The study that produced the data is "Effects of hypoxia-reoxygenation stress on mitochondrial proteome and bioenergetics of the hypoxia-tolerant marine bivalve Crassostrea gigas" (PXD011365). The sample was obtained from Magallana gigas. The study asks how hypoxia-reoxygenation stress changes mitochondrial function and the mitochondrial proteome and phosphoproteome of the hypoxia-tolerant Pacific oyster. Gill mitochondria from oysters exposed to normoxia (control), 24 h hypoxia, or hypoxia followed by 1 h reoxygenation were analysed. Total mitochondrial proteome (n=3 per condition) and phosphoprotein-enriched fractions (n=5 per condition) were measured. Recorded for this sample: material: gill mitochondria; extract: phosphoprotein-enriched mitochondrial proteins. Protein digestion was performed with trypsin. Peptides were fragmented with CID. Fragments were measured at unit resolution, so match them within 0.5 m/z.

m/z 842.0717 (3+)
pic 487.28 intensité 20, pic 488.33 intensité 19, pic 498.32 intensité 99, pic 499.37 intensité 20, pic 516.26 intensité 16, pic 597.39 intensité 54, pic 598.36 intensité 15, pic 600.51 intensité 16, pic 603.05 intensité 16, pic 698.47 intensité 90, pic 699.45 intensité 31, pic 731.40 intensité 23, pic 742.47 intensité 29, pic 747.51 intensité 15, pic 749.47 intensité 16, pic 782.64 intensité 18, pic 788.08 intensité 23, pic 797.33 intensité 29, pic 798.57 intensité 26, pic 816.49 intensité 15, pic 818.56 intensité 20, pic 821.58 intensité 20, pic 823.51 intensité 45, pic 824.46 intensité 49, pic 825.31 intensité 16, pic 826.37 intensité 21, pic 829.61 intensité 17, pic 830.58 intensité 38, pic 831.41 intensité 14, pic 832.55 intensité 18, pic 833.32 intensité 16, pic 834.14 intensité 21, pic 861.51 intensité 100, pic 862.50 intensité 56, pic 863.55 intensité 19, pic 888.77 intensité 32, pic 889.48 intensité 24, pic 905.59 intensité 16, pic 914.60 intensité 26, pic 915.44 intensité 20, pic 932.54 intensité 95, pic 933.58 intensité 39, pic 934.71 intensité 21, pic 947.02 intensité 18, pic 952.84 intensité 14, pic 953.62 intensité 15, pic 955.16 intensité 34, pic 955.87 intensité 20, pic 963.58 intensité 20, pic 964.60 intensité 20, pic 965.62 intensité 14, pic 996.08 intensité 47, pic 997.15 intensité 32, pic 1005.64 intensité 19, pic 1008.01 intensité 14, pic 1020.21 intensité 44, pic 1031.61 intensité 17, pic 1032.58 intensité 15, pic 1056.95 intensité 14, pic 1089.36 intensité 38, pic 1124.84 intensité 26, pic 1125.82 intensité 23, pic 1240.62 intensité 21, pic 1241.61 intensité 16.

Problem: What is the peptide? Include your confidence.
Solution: EM[+15.9949]AWSKPGWDEC[+57.0215]VAYTVPLIR
Probability correct: 0.99
Other candidates: none found

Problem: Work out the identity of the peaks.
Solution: 498.32 -> y4 | 499.37 -> y4 M+1 | 516.26 -> y9++ or b4-H2O | 597.39 -> y5 | 598.36 -> y5 M+1 | 698.47 -> y6 | 699.45 -> y6 M+1 | 747.51 -> b12++ | 797.33 -> b13++ | 823.51 -> b14-H2O++ | 832.55 -> b14++ | 861.51 -> y7 | 862.50 -> y7 M+1 | 888.77 -> y15++ | 932.54 -> y8 | 933.58 -> y8 M+1 | 996.08 -> y17++ | 1031.61 -> y9 | 1089.36 -> y18++ or b9 | 1124.84 -> y19++